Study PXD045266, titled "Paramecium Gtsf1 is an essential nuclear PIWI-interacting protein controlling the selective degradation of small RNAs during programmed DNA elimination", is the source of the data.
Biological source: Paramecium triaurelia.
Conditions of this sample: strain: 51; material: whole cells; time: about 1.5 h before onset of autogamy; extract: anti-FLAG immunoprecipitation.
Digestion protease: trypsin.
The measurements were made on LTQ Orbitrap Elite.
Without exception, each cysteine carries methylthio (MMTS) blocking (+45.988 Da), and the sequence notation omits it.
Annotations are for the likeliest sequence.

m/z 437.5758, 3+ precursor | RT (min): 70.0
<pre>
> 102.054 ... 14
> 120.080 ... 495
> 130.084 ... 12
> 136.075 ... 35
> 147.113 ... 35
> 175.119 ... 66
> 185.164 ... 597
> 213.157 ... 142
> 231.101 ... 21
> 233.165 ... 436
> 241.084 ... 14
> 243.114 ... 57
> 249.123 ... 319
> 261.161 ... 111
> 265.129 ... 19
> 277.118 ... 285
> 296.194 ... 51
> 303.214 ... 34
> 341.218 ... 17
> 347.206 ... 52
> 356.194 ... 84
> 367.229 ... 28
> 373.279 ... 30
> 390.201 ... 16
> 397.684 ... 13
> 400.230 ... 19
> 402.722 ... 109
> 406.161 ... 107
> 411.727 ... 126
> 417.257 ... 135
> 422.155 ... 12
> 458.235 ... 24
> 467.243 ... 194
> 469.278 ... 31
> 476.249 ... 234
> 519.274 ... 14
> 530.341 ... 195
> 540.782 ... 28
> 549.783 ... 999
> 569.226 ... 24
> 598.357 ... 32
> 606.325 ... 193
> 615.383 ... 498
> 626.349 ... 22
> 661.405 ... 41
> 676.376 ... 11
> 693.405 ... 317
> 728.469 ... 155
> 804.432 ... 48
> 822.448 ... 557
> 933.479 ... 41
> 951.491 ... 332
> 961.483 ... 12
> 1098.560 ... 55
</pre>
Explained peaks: 549.783 -> y8^2, 185.164 -> a2, 822.448 -> y6, 120.080 -> F immonium, 233.165 -> internal IF-28, 951.491 -> y7, 249.123 -> internal FE-28, 693.405 -> y5, 277.118 -> internal FE, 476.249 -> y7^2, 530.341 -> y4, 467.243 -> y7-18^2, 606.325 -> y9^2, 213.157 -> b2, 417.257 -> y3, 411.727 -> y6^2, 261.161 -> internal IF, 402.722 -> y6-18^2, 406.161 -> internal FEE, 175.119 -> y1, 1098.560 -> y8, 347.206 -> y5^2, 804.432 -> y6-18, 933.479 -> y7-18, 136.075 -> Y immonium, 303.214 -> y2, 540.782 -> y8-18^2, 569.226 -> internal FEEY, 400.230 -> y3-17, 390.201 -> internal IFE, 102.054 -> E immonium, 422.155 -> internal EEY, 676.376 -> y5-17
Sequences that fit:
1) VIFEEYLNKR - 99%
Molecular formula: C61H95N15O17 | Explained intensity: 84% | Stretches of unproven order: none